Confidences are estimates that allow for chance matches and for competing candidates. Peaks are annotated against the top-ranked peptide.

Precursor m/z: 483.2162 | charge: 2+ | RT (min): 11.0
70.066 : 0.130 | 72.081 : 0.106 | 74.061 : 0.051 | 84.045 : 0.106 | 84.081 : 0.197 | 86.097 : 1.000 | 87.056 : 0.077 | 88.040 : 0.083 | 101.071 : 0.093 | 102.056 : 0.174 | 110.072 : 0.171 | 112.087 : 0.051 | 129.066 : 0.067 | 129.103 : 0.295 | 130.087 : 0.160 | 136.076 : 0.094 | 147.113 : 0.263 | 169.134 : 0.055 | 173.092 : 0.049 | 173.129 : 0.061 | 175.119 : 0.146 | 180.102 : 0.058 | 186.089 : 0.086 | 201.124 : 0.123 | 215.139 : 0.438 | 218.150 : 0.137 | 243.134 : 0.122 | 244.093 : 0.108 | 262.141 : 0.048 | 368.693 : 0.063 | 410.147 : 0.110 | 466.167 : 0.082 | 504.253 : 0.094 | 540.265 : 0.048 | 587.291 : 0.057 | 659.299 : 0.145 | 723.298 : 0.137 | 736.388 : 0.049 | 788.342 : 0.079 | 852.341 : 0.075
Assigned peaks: 84.045 immonium E-H2O; 84.081 immonium K-NH3; 86.097 immonium L/I; 88.040 immonium D; 101.071 immonium Q; 102.056 immonium E; 129.103 y1-H2O; 130.087 y1-NH3; 147.113 y1; 201.124 y2-NH3; 215.139 a2; 218.150 y2; 243.134 b2; 244.093 int. DQ; 659.299 y6-CH4SO; 723.298 y6; 788.342 y7-CH4SO; 852.341 y7
Candidate: LEDQM[+15.9949]DAK (confidence 99%)
Modifications: oxidation on M5
Molecular formula: C38H64N10O17S
Precursor error: +0.7 ppm
Bond coverage: 4 of 7
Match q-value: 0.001
Protein: Splicing factor Cactin (cacn-1, G5EG14)
Protein positions: 309-316
Observed mass: 964.418 Da
Order not fixed by the main ion series: D3-D6

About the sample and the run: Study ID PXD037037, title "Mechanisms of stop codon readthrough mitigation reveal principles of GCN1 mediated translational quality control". The study's record names Caenorhabditis elegans and Homo sapiens. The peptides come from proteins digested with trypsin. Instrument = Q Exactive HF; fragmentation = HCD.